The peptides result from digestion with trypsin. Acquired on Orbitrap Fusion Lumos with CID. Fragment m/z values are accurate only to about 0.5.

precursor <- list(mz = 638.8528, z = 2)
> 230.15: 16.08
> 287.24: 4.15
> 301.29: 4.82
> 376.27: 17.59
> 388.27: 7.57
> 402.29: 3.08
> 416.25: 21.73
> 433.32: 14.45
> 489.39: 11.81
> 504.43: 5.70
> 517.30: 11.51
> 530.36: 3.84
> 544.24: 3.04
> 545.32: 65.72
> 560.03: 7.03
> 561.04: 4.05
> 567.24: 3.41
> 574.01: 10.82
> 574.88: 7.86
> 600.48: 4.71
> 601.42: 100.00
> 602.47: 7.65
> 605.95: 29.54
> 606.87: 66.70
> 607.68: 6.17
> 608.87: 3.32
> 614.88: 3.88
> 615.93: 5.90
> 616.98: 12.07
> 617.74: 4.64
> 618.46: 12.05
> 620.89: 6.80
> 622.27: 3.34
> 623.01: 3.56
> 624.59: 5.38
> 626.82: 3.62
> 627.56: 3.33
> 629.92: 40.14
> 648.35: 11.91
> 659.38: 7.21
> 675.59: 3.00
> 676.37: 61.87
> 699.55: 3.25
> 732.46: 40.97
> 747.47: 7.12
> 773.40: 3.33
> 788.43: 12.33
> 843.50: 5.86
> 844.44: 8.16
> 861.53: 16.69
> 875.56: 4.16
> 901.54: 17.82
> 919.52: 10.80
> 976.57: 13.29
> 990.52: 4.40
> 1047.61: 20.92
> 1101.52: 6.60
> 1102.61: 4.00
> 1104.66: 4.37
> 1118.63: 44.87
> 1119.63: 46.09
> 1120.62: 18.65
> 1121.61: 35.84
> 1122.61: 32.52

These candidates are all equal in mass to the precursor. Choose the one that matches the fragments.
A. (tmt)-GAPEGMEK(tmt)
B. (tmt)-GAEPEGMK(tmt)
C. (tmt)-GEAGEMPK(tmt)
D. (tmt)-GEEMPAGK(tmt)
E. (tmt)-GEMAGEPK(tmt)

Candidate D, (tmt)-GEEMPAGK(tmt). Matching b and y ions: 5 for A, 5 for B, 7 for C, 15 for D and 10 for E.

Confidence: 99%
Identified fragments: {"b1": 287.24, "y4++": 301.29, "y1": 376.27, "a2": 388.27, "b2": 416.25, "y2": 433.32, "y3": 504.43, "a3": 517.30, "b3": 545.32, "y4": 601.42, "y4 13C": 602.47, "prec-H2O++": 629.92, "a4": 648.35, "b4": 676.37, "y5": 732.46, "b5": 773.40, "y6-H2O": 843.50, "b6": 844.44, "y6": 861.53, "b7": 901.54, "y7": 990.52}